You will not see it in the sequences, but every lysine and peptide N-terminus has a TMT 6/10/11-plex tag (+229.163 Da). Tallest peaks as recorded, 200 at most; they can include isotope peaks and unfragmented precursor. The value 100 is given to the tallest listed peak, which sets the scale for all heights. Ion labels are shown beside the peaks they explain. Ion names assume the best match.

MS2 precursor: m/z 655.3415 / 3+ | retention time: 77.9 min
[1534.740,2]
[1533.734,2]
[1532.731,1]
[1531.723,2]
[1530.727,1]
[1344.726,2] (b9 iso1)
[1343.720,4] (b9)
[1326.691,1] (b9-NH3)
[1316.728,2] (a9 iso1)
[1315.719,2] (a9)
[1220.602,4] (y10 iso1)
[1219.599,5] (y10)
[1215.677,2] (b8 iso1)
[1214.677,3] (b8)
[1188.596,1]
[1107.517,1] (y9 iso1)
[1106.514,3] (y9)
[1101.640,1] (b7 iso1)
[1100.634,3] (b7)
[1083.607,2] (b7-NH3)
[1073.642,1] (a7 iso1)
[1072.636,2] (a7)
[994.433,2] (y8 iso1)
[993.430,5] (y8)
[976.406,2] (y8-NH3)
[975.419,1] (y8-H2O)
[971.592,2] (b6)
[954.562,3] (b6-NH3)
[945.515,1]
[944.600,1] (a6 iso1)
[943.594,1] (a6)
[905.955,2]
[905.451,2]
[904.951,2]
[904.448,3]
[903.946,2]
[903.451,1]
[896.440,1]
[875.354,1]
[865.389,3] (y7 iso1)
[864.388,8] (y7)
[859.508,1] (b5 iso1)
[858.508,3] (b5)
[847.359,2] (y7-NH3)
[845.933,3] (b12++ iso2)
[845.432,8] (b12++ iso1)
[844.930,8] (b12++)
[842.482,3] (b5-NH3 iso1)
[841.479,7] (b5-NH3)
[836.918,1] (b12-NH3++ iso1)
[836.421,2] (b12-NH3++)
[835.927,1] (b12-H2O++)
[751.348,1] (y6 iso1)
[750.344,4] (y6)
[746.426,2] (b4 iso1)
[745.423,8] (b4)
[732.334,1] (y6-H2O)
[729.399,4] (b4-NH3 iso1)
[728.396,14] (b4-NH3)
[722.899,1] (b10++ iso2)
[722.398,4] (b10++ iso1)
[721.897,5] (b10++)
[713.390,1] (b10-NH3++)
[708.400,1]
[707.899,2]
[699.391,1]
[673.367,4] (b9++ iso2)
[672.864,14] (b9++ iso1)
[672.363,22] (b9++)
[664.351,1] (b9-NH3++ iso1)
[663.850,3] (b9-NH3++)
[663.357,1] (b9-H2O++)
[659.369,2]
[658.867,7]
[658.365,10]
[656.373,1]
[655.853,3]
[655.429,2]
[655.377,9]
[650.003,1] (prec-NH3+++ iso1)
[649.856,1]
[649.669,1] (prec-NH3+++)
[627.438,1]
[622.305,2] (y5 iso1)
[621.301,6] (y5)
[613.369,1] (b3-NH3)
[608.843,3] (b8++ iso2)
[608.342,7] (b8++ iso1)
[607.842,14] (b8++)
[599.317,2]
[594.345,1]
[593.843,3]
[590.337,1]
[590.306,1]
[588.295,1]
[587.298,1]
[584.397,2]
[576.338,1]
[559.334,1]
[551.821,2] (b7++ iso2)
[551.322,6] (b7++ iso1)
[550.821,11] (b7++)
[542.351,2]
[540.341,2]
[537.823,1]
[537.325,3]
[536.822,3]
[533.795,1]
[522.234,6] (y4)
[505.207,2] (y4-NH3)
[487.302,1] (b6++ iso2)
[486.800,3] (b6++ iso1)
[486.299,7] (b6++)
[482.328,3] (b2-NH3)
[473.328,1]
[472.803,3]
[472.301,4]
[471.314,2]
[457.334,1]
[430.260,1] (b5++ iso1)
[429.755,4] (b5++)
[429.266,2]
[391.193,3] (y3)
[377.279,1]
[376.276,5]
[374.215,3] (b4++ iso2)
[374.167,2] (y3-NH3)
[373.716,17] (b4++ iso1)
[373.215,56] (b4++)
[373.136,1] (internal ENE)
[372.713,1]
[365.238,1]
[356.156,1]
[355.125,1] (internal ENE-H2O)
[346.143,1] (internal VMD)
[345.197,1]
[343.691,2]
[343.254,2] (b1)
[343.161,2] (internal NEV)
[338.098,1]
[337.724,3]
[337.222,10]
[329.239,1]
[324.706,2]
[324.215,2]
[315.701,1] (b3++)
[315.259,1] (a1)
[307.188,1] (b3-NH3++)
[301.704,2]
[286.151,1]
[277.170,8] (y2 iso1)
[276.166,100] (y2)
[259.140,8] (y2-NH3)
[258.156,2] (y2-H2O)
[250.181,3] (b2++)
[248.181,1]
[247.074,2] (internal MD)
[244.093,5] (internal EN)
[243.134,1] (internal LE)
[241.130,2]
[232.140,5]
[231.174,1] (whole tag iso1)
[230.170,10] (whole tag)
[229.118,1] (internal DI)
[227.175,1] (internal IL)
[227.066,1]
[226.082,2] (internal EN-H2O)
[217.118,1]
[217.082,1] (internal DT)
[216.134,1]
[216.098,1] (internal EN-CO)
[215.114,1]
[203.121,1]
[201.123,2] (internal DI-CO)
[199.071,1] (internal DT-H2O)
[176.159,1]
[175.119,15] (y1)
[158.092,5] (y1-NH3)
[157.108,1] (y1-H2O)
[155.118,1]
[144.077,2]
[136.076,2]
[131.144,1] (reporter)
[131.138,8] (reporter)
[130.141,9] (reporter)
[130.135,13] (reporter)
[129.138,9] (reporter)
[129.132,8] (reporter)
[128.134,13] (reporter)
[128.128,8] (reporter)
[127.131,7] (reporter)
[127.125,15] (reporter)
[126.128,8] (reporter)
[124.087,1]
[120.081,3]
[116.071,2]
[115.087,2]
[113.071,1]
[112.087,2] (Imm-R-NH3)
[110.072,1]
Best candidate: IRMDILENEVMDTR
Probability: 0.99
Modified residues: only the fixed ones; Elemental formula: C79[13C]4H143N22[15N]O27S2; Calculated mass: 1963.0070 Da; Precursor mass error: -2.2 ppm; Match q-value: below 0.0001; Precursor neutral mass: 1963.003 Da; Stretches of unproven order: none

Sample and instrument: Taxon: Equus caballus. Sample conditions: strain: Warmblood; material: gluteus medius muscle; mixed groups: myofibrillar myopathy and control horses in one TMT10 set; extract: RIPA buffer protein extract, tryptic peptides. The protease used was trypsin. The instrument used was Q Exactive HF.